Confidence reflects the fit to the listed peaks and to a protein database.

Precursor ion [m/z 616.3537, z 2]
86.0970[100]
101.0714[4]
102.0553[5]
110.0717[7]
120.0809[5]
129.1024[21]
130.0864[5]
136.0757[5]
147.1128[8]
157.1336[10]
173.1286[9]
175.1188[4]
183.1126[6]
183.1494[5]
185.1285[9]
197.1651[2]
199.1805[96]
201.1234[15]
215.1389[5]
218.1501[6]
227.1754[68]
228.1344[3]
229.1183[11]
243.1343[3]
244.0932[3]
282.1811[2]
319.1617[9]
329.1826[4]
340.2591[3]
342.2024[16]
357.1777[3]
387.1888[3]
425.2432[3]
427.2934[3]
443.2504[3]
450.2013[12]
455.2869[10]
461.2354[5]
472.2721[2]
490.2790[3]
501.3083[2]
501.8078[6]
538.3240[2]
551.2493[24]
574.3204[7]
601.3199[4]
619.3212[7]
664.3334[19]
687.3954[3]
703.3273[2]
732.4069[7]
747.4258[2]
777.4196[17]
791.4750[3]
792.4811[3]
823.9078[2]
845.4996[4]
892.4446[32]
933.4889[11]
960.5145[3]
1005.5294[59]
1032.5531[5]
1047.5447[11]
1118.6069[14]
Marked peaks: 147.1128 y1 | 319.1617 y3 | 450.2013 y4 | 551.2493 y5 | 664.3334 y6 | 777.4196 y7 | 892.4446 y8 | 1005.5294 y9 | 1118.6069 y10 | 227.1754 b2 | 340.2591 b3 | 455.2869 b4 | 129.1024 y1-H2O | 130.0864 y1-NH3 | 199.1805 a2 | 427.2934 a4 | 201.1234 int. LD-CO | 215.1389 int. IT | 229.1183 int. LD | 342.2024 int. LLD | 443.2504 int. DIIT | 86.0970 imm(L/I)
Peptide: ILLDIITMGDK
Confidence: firm, 99%
Modified residues: none; Monoisotopic mass: 1230.6894 Da; Precursor error: +2.8 ppm; Explained intensity: 74%; Protein match: Uncharacterized protein (PSYICH_LOCUS2983, A0A9P0CMK9); Specificity: one end was not made by the enzyme

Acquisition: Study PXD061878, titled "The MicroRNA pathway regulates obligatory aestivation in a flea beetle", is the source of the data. This sample is of Psylliodes chrysocephalus origin. Conditions of this sample: material: whole body, adult females (pool of 4). Peptides were generated by digestion with trypsin. MS/MS on Q Exactive, fragmentation by HCD.